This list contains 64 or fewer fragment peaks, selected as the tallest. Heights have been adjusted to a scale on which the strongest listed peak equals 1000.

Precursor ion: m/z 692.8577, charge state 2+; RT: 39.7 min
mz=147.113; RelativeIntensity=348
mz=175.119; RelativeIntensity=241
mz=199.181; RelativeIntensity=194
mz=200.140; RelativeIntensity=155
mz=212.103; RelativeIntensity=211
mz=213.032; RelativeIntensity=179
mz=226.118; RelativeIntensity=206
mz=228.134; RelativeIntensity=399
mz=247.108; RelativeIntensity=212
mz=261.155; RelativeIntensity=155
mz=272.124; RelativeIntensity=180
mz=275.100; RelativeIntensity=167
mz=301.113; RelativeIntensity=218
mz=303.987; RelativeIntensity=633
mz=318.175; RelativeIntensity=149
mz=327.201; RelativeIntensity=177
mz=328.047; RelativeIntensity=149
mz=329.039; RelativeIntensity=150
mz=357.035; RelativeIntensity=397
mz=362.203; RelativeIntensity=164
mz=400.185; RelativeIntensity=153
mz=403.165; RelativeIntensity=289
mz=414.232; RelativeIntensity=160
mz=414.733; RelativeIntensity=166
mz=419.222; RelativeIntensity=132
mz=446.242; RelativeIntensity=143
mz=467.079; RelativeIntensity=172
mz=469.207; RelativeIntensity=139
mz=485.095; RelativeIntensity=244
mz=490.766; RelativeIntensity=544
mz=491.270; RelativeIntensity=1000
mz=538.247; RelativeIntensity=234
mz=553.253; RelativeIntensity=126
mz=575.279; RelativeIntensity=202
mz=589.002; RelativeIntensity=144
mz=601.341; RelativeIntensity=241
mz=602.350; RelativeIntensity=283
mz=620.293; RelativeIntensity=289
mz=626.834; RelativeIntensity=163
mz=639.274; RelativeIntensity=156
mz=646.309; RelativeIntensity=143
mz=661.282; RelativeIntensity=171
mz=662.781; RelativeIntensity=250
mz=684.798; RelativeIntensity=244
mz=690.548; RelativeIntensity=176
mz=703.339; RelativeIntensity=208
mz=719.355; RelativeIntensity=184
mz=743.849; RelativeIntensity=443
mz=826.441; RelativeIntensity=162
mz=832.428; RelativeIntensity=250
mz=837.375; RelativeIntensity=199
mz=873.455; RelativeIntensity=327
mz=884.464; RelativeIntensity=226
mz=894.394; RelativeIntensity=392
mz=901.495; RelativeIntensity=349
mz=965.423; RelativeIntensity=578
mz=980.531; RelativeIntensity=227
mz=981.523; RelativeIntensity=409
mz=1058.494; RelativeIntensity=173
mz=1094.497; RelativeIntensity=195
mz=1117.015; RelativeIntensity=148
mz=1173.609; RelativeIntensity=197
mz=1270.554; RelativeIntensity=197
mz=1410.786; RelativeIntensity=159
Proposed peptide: PNGGNILVTEENK (confidence 70%)
Fragment assignments:
mz=147.113; RelativeIntensity=348; assignment=y1+
mz=175.119; RelativeIntensity=241; assignment=unassigned
mz=199.181; RelativeIntensity=194; assignment=unassigned
mz=200.140; RelativeIntensity=155; assignment=unassigned
mz=212.103; RelativeIntensity=211; assignment=b2+
mz=213.032; RelativeIntensity=179; assignment=unassigned
mz=226.118; RelativeIntensity=206; assignment=unassigned
mz=228.134; RelativeIntensity=399; assignment=unassigned
mz=247.108; RelativeIntensity=212; assignment=unassigned
mz=261.155; RelativeIntensity=155; assignment=y2+
mz=272.124; RelativeIntensity=180; assignment=unassigned
mz=275.100; RelativeIntensity=167; assignment=unassigned
mz=301.113; RelativeIntensity=218; assignment=unassigned
mz=303.987; RelativeIntensity=633; assignment=unassigned
mz=318.175; RelativeIntensity=149; assignment=unassigned
mz=327.201; RelativeIntensity=177; assignment=unassigned
mz=328.047; RelativeIntensity=149; assignment=unassigned
mz=329.039; RelativeIntensity=150; assignment=unassigned
mz=357.035; RelativeIntensity=397; assignment=unassigned
mz=362.203; RelativeIntensity=164; assignment=unassigned
mz=400.185; RelativeIntensity=153; assignment=unassigned
mz=403.165; RelativeIntensity=289; assignment=unassigned
mz=414.232; RelativeIntensity=160; assignment=unassigned
mz=414.733; RelativeIntensity=166; assignment=unassigned
mz=419.222; RelativeIntensity=132; assignment=unassigned
mz=446.242; RelativeIntensity=143; assignment=unassigned
mz=467.079; RelativeIntensity=172; assignment=unassigned
mz=469.207; RelativeIntensity=139; assignment=unassigned
mz=485.095; RelativeIntensity=244; assignment=unassigned
mz=490.766; RelativeIntensity=544; assignment=unassigned
mz=491.270; RelativeIntensity=1000; assignment=unassigned
mz=538.247; RelativeIntensity=234; assignment=unassigned
mz=553.253; RelativeIntensity=126; assignment=unassigned
mz=575.279; RelativeIntensity=202; assignment=unassigned
mz=589.002; RelativeIntensity=144; assignment=unassigned
mz=601.341; RelativeIntensity=241; assignment=unassigned
mz=602.350; RelativeIntensity=283; assignment=unassigned
mz=620.293; RelativeIntensity=289; assignment=y5+
mz=626.834; RelativeIntensity=163; assignment=unassigned
mz=639.274; RelativeIntensity=156; assignment=unassigned
mz=646.309; RelativeIntensity=143; assignment=unassigned
mz=661.282; RelativeIntensity=171; assignment=unassigned
mz=662.781; RelativeIntensity=250; assignment=unassigned
mz=684.798; RelativeIntensity=244; assignment=unassigned
mz=690.548; RelativeIntensity=176; assignment=unassigned
mz=703.339; RelativeIntensity=208; assignment=unassigned
mz=719.355; RelativeIntensity=184; assignment=y6+
mz=743.849; RelativeIntensity=443; assignment=unassigned
mz=826.441; RelativeIntensity=162; assignment=unassigned
mz=832.428; RelativeIntensity=250; assignment=unassigned
mz=837.375; RelativeIntensity=199; assignment=unassigned
mz=873.455; RelativeIntensity=327; assignment=unassigned
mz=884.464; RelativeIntensity=226; assignment=unassigned
mz=894.394; RelativeIntensity=392; assignment=unassigned
mz=901.495; RelativeIntensity=349; assignment=unassigned
mz=965.423; RelativeIntensity=578; assignment=unassigned
mz=980.531; RelativeIntensity=227; assignment=unassigned
mz=981.523; RelativeIntensity=409; assignment=unassigned
mz=1058.494; RelativeIntensity=173; assignment=unassigned
mz=1094.497; RelativeIntensity=195; assignment=unassigned
mz=1117.015; RelativeIntensity=148; assignment=unassigned
mz=1173.609; RelativeIntensity=197; assignment=y11+
mz=1270.554; RelativeIntensity=197; assignment=unassigned
mz=1410.786; RelativeIntensity=159; assignment=unassigned

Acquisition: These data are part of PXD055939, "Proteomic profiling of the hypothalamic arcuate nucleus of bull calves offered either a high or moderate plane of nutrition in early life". The material is from Bos taurus. Experimental condition: material: hypothalamic arcuate nucleus. The peptides result from digestion with trypsin. Note that the data were acquired on Q Exactive HF with HCD fragmentation.